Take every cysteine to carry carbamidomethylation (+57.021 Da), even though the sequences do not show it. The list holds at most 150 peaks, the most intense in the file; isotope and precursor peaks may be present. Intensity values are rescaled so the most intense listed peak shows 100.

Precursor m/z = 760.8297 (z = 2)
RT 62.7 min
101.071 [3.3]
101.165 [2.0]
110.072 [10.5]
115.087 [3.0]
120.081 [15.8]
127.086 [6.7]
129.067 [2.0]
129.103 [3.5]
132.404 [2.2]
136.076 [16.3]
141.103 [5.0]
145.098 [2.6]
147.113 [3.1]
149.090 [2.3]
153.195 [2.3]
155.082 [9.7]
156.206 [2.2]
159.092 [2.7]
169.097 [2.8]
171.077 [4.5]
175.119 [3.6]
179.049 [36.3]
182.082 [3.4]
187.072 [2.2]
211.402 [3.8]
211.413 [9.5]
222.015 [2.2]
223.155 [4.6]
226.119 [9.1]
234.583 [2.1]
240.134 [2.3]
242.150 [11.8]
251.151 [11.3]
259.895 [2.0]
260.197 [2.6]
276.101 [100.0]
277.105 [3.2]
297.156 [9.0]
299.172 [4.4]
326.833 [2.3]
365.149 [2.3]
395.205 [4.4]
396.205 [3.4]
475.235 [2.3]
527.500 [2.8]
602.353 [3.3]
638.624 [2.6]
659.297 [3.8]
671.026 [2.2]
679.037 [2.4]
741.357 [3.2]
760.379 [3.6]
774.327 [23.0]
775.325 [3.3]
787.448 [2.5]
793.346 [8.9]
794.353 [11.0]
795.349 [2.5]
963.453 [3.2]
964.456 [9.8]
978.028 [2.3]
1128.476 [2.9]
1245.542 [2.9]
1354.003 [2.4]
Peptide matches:
1. HIYNMDPSTSVPC: likely, 70%
Measured neutral mass: 1519.645 Da
Peak identities: [(179.049, "y1"), (276.101, "y2"), (251.151, "b2"), (659.297, "b5"), (774.327, "b6"), (1128.476, "b10-18"), (223.155, "a2"), (110.072, "imm H"), (136.076, "imm Y"), (277.105, "y2 iso1"), (775.325, "b6 iso1")]

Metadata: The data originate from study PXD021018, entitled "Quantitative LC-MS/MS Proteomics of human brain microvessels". Sample from Homo sapiens. Sample conditions: material: brain microvessels; extract: tryptic peptides (FASP). The protease here was trypsin. The fragmentation method was HCD, and the measurements were made on Q Exactive HF.